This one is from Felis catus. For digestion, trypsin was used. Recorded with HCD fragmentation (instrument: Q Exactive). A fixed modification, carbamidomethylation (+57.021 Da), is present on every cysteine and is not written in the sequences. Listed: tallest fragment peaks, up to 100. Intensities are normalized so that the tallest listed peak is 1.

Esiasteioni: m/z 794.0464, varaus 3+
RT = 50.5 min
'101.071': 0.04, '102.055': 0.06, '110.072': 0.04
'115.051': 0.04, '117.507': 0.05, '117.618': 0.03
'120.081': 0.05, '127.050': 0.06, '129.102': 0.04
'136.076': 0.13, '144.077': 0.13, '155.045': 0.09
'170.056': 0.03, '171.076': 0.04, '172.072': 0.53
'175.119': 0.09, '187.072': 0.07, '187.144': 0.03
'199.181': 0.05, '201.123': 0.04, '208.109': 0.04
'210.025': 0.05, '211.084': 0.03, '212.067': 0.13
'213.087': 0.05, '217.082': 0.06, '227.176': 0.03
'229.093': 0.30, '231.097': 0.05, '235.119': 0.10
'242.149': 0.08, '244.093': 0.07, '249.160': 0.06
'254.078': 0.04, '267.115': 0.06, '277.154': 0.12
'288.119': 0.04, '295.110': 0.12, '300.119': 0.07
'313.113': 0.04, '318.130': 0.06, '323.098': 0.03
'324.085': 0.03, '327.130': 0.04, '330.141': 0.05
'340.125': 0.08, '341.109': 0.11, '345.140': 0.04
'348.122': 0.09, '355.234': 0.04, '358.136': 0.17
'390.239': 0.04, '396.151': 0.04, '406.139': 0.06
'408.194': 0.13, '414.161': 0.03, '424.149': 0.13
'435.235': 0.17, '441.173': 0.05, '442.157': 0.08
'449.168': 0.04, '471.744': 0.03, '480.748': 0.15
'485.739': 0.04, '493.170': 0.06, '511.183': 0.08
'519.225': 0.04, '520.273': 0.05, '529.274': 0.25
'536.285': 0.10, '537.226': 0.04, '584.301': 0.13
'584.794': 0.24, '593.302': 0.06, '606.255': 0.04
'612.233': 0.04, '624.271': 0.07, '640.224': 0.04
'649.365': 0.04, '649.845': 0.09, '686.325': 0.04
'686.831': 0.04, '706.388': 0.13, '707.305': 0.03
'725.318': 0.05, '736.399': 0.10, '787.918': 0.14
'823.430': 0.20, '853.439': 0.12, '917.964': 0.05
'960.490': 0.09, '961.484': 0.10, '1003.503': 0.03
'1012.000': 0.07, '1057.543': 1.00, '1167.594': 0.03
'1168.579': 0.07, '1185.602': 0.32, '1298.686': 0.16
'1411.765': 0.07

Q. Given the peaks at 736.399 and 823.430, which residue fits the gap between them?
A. The spacing of 87.031 matches serine (S), whose residue mass is 87.032.

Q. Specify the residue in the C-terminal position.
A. Arginine, R.

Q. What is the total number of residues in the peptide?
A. It contains 21 residues.

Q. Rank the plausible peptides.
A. {"NGGETSEMYLIQPHSSITPYR": "secure, 99%"}

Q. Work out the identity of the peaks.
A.
| m/z | ion |
|---|---|
| 175.119 | y1 |
| 435.235 | y3 |
| 536.285 | y4 |
| 649.365 | y5 |
| 736.399 | y6 |
| 823.430 | y7 |
| 960.490 | y8 |
| 480.748 | y8++ |
| 1057.543 | y9 |
| 529.274 | y9++ |
| 1185.602 | y10 |
| 593.302 | y10++ |
| 1298.686 | y11 |
| 649.845 | y11++ |
| 1411.765 | y12 |
| 706.388 | y12++ |
| 787.918 | y13++ |
| 853.439 | y14++ |
| 917.964 | y15++ |
| 961.484 | y16++ |
| 1012.000 | y17++ |
| 172.072 | b2 |
| 229.093 | b3 |
| 358.136 | b4 |
| 471.744 | y8-H2O++ |
| 520.273 | y9-H2O++ |
| 1167.594 | y10-H2O |
| 1168.579 | y10-NH3 |
| 584.301 | y10-H2O++ |
| 584.794 | y10-NH3++ |
| 155.045 | b2-NH3 |
| 211.084 | b3-H2O |
| 212.067 | b3-NH3 |
| 340.125 | b4-H2O |
| 341.109 | b4-NH3 |
| 441.173 | b5-H2O |
| 442.157 | b5-NH3 |
| 144.077 | a2 |
| 330.141 | a4 |
| 115.051 | int. GG |
| 187.072 | int. GE |
| 199.181 | int. LI-CO |
| 201.123 | int. SI |
| 213.087 | int. ET-H2O |
| 217.082 | int. SE |
| 227.176 | int. LI |
| 231.097 | int. ET |
| 235.119 | int. PH |
| 242.149 | int. IQ |
| 244.093 | int. GGE |
| 249.160 | int. YL-CO |
| 267.115 | int. MY-CO |
| 277.154 | int. YL |
| 288.119 | int. GET |
| 295.110 | int. MY |
| 300.119 | int. ETS-H2O |
| 318.130 | int. ETS |
| 345.140 | int. GGET |
| 348.122 | int. SEM |
| 355.234 | int. LIQ |
| 390.239 | int. YLI |
| 408.194 | int. MYL |
| 449.168 | int. TSEM |
| 511.183 | int. SEMY |
| 101.071 | Q immonium |
| 102.055 | E immonium |
| 110.072 | H immonium |
| 136.076 | Y immonium |

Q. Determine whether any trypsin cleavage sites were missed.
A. Zero.

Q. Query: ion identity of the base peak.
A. The peak at m/z 1057.543 comes from y9, that is, the last 9 residues (PHSSITPYR), charge 1+.

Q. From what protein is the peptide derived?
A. Fibrinogen beta chain (FGB, A0ABI7Z0Z5), residues 287 to 307.